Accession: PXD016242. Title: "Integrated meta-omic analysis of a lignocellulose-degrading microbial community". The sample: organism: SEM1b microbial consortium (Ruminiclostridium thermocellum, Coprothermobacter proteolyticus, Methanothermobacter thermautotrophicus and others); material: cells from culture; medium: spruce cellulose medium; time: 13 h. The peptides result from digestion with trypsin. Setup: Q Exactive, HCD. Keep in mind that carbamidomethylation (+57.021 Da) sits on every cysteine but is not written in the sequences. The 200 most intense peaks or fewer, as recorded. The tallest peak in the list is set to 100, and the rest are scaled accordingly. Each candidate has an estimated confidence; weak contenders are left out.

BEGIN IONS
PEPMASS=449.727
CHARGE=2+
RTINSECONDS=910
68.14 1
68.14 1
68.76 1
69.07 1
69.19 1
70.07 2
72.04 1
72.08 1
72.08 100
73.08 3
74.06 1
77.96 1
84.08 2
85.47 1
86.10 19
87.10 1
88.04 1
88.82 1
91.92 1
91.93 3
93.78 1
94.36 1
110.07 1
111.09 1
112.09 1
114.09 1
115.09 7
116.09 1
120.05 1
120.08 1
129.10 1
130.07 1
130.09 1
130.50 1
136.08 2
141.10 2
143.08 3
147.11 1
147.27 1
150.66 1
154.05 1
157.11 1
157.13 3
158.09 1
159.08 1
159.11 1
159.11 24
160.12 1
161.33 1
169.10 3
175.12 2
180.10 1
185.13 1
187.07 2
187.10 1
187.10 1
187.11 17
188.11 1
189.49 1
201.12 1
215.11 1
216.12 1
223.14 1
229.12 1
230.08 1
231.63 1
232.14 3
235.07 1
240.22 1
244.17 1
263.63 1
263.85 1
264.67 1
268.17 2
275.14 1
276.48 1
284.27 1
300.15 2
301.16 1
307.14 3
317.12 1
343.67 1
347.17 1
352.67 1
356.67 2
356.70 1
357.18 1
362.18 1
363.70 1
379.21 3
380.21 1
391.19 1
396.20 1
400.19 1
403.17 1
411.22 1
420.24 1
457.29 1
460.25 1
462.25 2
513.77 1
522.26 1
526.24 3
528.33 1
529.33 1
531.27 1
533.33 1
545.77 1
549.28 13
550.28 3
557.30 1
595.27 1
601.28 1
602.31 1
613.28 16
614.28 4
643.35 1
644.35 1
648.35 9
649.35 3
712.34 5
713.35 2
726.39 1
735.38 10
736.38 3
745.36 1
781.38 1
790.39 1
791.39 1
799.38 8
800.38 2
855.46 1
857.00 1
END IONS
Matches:
* VSVSM(ox)FGR (confidence 99%)
Modified residues: oxidation on M5; Formula: C38H63N11O12S; Backbone bonds with an ion: 7 of 7; Protein: Transcription termination/antitermination protein NusG (nusG, A3DIY9); Protein's organism: Acetivibrio thermocellus; Precursor neutral mass: 897.439 Da; Residues whose order the peaks leave open: none
Identified fragments: 72.08: Imm-V | 73.08: Imm-V isotope | 112.09: Imm-R-NH3 | 120.08: Imm-F | 157.11: y(1)-H2O | 158.09: y(1)-NH3 | 159.11: a(2) | 160.12: a(2) isotope | 169.10: b(2)-H2O | 175.12: y(1) | 187.11: b(2) | 188.11: b(2) isotope | 215.11: y(2)-NH3 | 231.63: y(4)-CH4SO++ | 232.14: y(2) | 235.07: internal SM(ox) | 263.63: y(4)++ | 268.17: b(3)-H2O | 275.14: y(5)-CH4SO++ | 307.14: y(5)++ | 356.67: y(6)++ | 357.18: y(6)++ isotope | 362.18: y(3)-NH3 | 379.21: y(3) | 380.21: y(3) isotope | 391.19: y(7)-H2O++ | 400.19: y(7)++ | 462.25: y(4)-CH4SO | 526.24: y(4) | 549.28: y(5)-CH4SO | 550.28: y(5)-CH4SO isotope | 595.27: y(5)-H2O | 613.28: y(5) | 614.28: y(5) isotope | 648.35: y(6)-CH4SO | 649.35: y(6)-CH4SO isotope | 712.34: y(6) | 713.35: y(6) isotope | 735.38: y(7)-CH4SO | 736.38: y(7)-CH4SO isotope | 799.38: y(7) | 800.38: y(7) isotope
Likely interfering peptide: AAIDALM(ox)DAGRPK (3+), giving 143.08: b(2) | 147.11: y(1) | 244.17: y(2) | 457.29: y(4) | 528.33: y(5) | 643.35: y(6) | 790.39: y(7)